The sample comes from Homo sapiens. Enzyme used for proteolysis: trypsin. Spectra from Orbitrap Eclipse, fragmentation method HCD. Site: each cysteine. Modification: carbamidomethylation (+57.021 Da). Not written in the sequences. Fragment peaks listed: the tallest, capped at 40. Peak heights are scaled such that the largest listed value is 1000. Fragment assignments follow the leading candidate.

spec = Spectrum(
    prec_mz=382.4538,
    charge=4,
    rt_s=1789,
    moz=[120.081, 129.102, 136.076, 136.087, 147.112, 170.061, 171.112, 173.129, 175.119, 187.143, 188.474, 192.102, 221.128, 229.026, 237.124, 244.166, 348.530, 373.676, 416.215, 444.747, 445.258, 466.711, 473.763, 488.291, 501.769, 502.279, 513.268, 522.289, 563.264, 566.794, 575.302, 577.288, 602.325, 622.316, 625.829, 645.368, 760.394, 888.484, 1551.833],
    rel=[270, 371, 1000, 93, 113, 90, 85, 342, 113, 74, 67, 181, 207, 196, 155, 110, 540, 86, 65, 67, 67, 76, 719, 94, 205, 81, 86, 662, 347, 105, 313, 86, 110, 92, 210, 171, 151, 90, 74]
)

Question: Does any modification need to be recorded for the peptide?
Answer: The answer is no.

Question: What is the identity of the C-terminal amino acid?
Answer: K = lysine.

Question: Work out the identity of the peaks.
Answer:
imm F 120.081
y1-H2O 129.102
imm Y 136.076
y1 147.112
y7 2+ 444.747
y8 2+ 501.769
b9 2+ 563.264
y9-NH3 2+ 566.794
y9 2+ 575.302
y10 2+ 625.829
y5 645.368
y6 760.394
y7 888.484

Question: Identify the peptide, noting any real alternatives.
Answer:
* IYTFNKDQDRVK	99%

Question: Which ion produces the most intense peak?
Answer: The peak at m/z 136.076 comes from imm Y, that is, the immonium ion of tyrosine.

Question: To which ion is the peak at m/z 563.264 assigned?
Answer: The signal at m/z 563.264 is annotated b9 2+: the first 9 residues (IYTFNKDQD), charge 2+.

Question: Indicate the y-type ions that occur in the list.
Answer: y1, y5, y6, y7, y8, y9 and y10.

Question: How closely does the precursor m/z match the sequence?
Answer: The calculated m/z equals 382.4545; accordingly, the error equals -1.8 ppm.